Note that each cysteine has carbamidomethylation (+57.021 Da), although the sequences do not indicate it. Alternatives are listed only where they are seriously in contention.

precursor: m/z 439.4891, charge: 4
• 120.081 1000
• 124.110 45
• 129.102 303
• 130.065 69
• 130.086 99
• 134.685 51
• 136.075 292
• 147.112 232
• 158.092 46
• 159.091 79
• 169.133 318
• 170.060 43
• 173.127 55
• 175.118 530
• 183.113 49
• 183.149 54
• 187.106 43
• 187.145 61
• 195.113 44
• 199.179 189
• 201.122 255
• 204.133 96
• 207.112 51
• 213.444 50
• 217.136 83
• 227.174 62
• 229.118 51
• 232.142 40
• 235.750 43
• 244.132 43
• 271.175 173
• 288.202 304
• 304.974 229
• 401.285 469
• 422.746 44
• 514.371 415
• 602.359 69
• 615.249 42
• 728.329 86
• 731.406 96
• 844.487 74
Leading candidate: LSFQHDPETSVLILR
Est. probability: 90%
Calculated monoisotopic mass: 1753.9363 Da
Mass error: -5.1 ppm
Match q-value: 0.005
Protein match: Neutral alpha-glucosidase AB (Ganab, Q8BHN3)
Position in protein: 915-929
Observed mass: 1753.927 Da
Residues the ladder does not order: L1-S2, F3-D6, P7-V11
Annotation:
m/z 120.081: immonium F
m/z 158.092: y1-NH3
m/z 173.127: a2
m/z 175.118: y1
m/z 183.113: b2-H2O
m/z 187.106: SV internal
m/z 199.179: LI-CO internal
m/z 201.122: b2
m/z 227.174: LI internal
m/z 271.175: y2-NH3
m/z 288.202: y2
m/z 401.285: y3
m/z 514.371: y4
m/z 728.329: b6

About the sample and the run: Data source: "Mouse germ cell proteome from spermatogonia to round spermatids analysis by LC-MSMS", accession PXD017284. Biological source: Mus musculus. Experimental condition: material: male germ cells; fraction: fraction 3. The proteins underwent trypsin digestion. Spectra were recorded on Q Exactive HF using HCD fragmentation.